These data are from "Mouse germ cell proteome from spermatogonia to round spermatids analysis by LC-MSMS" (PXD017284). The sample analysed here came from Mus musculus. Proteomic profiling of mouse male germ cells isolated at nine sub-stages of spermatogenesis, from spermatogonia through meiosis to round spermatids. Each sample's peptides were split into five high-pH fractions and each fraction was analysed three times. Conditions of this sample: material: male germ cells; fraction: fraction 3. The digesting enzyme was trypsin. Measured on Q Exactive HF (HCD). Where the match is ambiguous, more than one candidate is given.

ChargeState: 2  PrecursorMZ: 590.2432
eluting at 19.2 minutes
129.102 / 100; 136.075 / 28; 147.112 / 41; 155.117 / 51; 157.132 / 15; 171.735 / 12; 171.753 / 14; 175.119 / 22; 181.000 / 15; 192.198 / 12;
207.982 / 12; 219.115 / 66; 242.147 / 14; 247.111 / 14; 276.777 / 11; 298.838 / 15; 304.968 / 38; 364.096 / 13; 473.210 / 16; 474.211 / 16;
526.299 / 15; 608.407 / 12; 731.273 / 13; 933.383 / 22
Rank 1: M(+15.99)VTTTC(+57.02)YC(+57.02)K [90%]
Mods: oxidation on M1, carbamidomethylation on C6 and carbamidomethylation on C8
Mass error: -4.4 ppm
Bond coverage: 3 of 8
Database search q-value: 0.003
Source protein: Nuclear transcription factor, X-box binding-like 1 (Nfxl1, E9Q8I7)
Marked peaks:
129.102 / 100 = y1-H2O; 136.075 / 28 = Imm-Y; 147.112 / 41 = y1; 155.117 / 51 = none; 157.132 / 15 = none; 171.735 / 12 = none; 171.753 / 14 = none; 175.119 / 22 = none; 181.000 / 15 = none; 192.198 / 12 = none;
207.982 / 12 = none; 219.115 / 66 = a2; 242.147 / 14 = none; 247.111 / 14 = b2; 276.777 / 11 = none; 298.838 / 15 = none; 304.968 / 38 = none; 364.096 / 13 = none; 473.210 / 16 = none; 474.211 / 16 = none;
526.299 / 15 = none; 608.407 / 12 = none; 731.273 / 13 = y5; 933.383 / 22 = y7